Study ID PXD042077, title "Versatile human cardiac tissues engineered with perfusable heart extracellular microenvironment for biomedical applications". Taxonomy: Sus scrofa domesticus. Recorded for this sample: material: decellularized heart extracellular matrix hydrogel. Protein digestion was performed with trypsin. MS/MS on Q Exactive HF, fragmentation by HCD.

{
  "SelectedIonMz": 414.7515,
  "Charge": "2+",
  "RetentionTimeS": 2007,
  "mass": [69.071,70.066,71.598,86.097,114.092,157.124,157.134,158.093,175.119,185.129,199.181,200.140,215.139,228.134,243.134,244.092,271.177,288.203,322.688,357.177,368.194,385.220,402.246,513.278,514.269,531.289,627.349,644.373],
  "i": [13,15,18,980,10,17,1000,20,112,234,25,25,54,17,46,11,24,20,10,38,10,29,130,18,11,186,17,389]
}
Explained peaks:
175.119: y1
288.203: y2
402.246: y3
531.289: y4
644.373: y5
322.688: y5++
185.129: b2
158.093: y1-NH3
271.177: y2-NH3
385.220: y3-NH3
513.278: y4-H2O
627.349: y5-NH3
157.134: a2
200.140: internal NL-CO
215.139: internal LE-CO
228.134: internal NL
243.134: internal LE
244.092: internal EN
357.177: internal LEN
86.097: imm(L/I)
Leading candidate: AILENLR
ID confidence: 99%
Chemical formula: C36H65N11O11
Error: +2.3 ppm
Neutral mass: 827.488 Da